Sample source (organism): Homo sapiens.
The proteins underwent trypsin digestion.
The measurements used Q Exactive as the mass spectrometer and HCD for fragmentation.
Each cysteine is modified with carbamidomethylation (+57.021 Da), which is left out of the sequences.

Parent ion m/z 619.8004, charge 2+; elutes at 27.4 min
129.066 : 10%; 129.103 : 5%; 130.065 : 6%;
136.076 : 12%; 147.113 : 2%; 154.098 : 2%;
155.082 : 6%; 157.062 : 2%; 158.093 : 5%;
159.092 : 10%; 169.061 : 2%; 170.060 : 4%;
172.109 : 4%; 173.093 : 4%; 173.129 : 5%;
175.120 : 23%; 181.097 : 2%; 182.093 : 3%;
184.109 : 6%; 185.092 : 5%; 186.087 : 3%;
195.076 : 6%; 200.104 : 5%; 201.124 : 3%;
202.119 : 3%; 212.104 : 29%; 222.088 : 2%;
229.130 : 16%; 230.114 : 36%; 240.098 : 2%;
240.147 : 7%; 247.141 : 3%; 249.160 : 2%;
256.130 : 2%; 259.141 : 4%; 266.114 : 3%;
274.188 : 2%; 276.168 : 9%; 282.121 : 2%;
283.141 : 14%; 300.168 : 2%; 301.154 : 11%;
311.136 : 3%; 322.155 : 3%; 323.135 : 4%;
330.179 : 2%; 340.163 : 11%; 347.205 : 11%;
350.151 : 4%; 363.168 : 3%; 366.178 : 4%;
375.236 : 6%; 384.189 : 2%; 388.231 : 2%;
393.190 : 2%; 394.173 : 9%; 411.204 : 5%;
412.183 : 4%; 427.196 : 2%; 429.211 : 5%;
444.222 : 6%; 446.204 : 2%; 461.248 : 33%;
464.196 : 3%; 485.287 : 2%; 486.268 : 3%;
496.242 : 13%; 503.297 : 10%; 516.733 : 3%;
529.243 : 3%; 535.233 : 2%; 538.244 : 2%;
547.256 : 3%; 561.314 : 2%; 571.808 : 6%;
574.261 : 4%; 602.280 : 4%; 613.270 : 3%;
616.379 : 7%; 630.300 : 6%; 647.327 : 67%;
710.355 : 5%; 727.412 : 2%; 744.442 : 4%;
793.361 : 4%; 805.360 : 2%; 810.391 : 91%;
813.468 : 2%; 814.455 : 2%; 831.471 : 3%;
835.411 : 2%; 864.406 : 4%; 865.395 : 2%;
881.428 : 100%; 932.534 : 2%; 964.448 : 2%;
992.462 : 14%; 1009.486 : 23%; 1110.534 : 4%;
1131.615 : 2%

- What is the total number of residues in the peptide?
  Residue count: 11.

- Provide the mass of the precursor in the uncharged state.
  A neutral mass of 1237.586 Da follows from (m/z − 1.00728) × 2.

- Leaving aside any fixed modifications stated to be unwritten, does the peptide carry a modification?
  Nope.

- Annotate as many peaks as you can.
  y1 = 175.12; y2 = 276.17; y3 = 347.21; y4 = 461.25; y5 = 647.33; y6 = 810.39; y7 = 881.43; y8 = 1009.49; y9 = 1110.53; b2 = 129.07; b3 = 230.11; b5 = 429.21; y1-NH3 = 158.09; y2-NH3 = 259.14; y3-NH3 = 330.18; y4-NH3 = 444.22; y5-NH3 = 630.30; y6-NH3 = 793.36; y7-NH3 = 864.41; y8-NH3 = 992.46; y8-H2O++ = 496.24; y9-NH3++ = 547.26; b3-H2O = 212.10; b4-H2O = 340.16; b5-H2O = 411.20; b5-NH3 = 412.18; b6-H2O = 574.26; a3 = 202.12; internal AT-H2O = 155.08; internal QA-CO = 172.11; internal AT = 173.09; internal NA = 186.09; internal QA = 200.10; internal ATQ-H2O = 283.14; internal ATQ = 301.15; internal YW-CO = 322.16; internal YW = 350.15; internal QAY = 363.17; internal YWN = 464.20; internal AYWN = 535.23; imm(Y) = 136.08; imm(W) = 159.09

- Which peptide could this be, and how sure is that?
  GATQAYWNATR
Reliability: 99%

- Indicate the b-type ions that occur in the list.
  b2, b3 and b5.

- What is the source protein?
  Isoform 2 of Lens fiber membrane intrinsic protein (LIM2, P55344-2), residues 97 to 107.